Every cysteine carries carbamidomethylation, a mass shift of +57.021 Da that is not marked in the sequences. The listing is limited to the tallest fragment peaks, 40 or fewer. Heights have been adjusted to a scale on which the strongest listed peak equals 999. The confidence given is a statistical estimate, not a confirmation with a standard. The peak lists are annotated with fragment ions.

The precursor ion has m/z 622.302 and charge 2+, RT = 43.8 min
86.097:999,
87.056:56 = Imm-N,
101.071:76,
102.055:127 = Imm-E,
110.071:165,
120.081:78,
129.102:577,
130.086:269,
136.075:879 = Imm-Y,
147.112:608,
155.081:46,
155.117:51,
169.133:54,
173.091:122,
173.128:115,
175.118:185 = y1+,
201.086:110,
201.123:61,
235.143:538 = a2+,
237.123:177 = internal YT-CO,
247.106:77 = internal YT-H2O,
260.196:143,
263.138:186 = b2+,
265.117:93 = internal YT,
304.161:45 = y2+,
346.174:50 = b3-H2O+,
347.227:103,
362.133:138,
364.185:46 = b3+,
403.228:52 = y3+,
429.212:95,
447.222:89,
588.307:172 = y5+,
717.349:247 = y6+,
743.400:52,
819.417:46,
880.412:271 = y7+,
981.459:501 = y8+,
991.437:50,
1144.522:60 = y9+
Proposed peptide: VYTYENAVER
Match confidence: firm
Modifications: none
Calculated mass: 1242.5881 Da
Backbone bonds with an ion: 8 of 9
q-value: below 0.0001
From protein: Serine hydrolase like (LOC115581423, A0A671YJD1)
Precursor neutral mass: 1242.589 Da
Order taken from the database: N6-A7

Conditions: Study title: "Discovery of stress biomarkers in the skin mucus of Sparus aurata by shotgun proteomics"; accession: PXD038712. Material from Sparus aurata was analysed. Experimental condition: material: skin mucus; treatment: hypoxia. Protease: trypsin. Analysis was carried out on Q Exactive.